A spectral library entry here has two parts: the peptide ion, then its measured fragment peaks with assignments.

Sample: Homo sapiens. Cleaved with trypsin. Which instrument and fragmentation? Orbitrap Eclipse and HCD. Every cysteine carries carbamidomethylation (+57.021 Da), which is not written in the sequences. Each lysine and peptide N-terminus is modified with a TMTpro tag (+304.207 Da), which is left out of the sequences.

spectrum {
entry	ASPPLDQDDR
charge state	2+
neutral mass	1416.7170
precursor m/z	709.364
158.092   4.9 (y1-17)
175.118   60.5 (y1)
181.607   6.2
181.613   12.0
230.169   13.0
233.179   3.6
266.673   5.6
271.665   3.8
273.118   8.9 (y2-17)
280.671   3.4
290.145   100.0 (y2)
305.213   11.1 (intact tag)
326.169   3.7 (internal PLD)
329.197   3.7
348.255   17.2 (a1)
376.250   43.6 (b1)
388.145   4.7 (y3-17)
405.171   5.4 (y3)
423.222   17.6 (internal PPLD)
435.287   7.8 (a2)
445.272   5.8 (b2-18)
463.282   53.9 (b2)
515.219   8.2 (y4-18)
516.203   9.6 (y4-17)
533.230   92.3 (y4)
551.280   4.2 (internal PPLDQ)
569.254   4.1 (internal PLDQD)
631.229   4.2 (y5-17)
648.256   6.9 (y5)
666.307   14.2 (internal PPLDQD)
700.358   6.3 (precursor-18^2)
700.847   3.2 (precursor-17^2)
742.476   4.0 (a5)
770.470   8.1 (b5)
781.333   16.4
798.360   4.6
799.345   4.3
858.391   8.1 (y7)
885.496   21.6 (b6)
895.412   8.4
937.433   4.8 (y8-18)
938.418   9.7 (y8-17)
955.444   41.5 (y8)
1042.475   28.2 (y9)
1087.483   3.7
1088.489   5.0
1113.513   9.7
1128.580   11.0 (b8)
1170.534   2.9
1185.546   3.7
1188.556   13.3
1239.561   7.9
1242.572   5.0
1243.590   12.9
1244.577   9.8
1245.577   13.6
1256.582   30.0
1257.583   50.2
1260.592   44.8
1261.597   56.0
1262.601   83.9
1290.597   3.0
1291.599   3.2
1292.598   3.2
}
Est. probability: 99%

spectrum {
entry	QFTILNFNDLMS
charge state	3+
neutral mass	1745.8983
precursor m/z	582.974
120.081   24.7 (F immonium)
152.107   3.3
171.076   8.4
173.128   6.3
181.612   9.7
183.113   3.6
215.139   5.6
219.080   3.6 (y2-18)
228.098   6.0
228.134   6.8
230.077   5.8
231.113   3.9
234.123   12.5
237.090   7.0 (y2)
245.092   4.2
262.118   13.5
302.171   3.2
305.214   6.4 (intact tag)
316.700   11.4
318.195   5.4
322.241   3.4
323.680   5.9
332.193   20.2
341.198   9.4
343.161   4.0 (internal NDL)
351.211   15.4
360.119   3.8
360.217   3.2
374.738   7.5
377.146   13.0 (internal FND)
385.722   6.0
387.130   5.2
388.735   11.2
405.278   4.5 (a1)
420.241   29.6
433.273   40.5 (b1)
474.162   6.1
491.189   7.3 (internal NFND)
505.331   4.1
533.325   100.0
552.347   5.7 (a2)
580.342   24.1 (b2)
584.839   6.6
587.247   4.3
604.273   4.5
604.399   6.3
632.394   41.9
637.363   5.8
653.394   4.7 (a3)
663.379   29.0 (b3-18)
681.389   47.9 (b3)
701.415   30.2
719.426   22.5
766.478   7.5 (a4)
770.437   12.4
776.461   11.7 (b4-18)
778.463   6.3
788.447   58.6
794.473   42.8 (b4)
806.458   34.4
901.531   4.0
907.557   17.0 (b5)
919.541   3.5
1021.600   11.4 (b6)
}
Est. probability: 99%

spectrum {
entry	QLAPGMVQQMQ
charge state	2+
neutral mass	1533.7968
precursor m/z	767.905
110.071   2.3
146.092   2.6
147.076   25.6 (y1)
155.081   10.1 (internal PG)
167.081   4.1
175.118   2.2
181.607   6.1
181.614   6.8
184.108   2.9
211.107   2.3
214.100   3.3
228.134   6.7 (internal VQ)
230.170   5.5
239.113   9.0
240.097   10.1
242.095   3.0
257.124   7.6 (internal QQ)
260.106   3.0 (y2-18)
278.116   14.6 (y2)
286.121   16.5 (internal PGM)
305.214   8.1 (intact tag)
309.200   5.7
321.155   2.5
322.241   2.3
356.192   3.9 (internal VQQ)
357.195   10.2
369.198   2.5
370.154   2.9
371.138   2.9
371.240   3.2
385.190   10.1 (internal PGMV)
386.237   7.9
388.165   8.9 (y3-18)
402.216   2.4
405.278   7.5 (a1)
433.272   47.0 (b1)
451.319   9.0
506.289   2.4
513.249   9.1 (internal PGMVQ)
516.223   4.7 (y4-18)
518.362   9.0 (a2)
530.276   2.5
546.357   56.3 (b2)
589.398   11.2 (a3)
616.390   2.6
617.394   100.0 (b3)
619.372   2.8
641.307   3.7 (internal PGMVQQ)
647.441   2.2
698.366   2.7
717.865   5.8
734.401   3.3
771.467   38.0 (b5)
785.441   4.8
863.442   3.3
874.513   12.2 (a6)
902.507   33.3 (b6)
973.579   2.7 (a7)
992.485   3.6
1001.576   13.0 (b7)
1129.635   5.3 (b8)
1273.582   3.2
1278.596   2.3
1279.600   8.6
}
Est. probability: 99%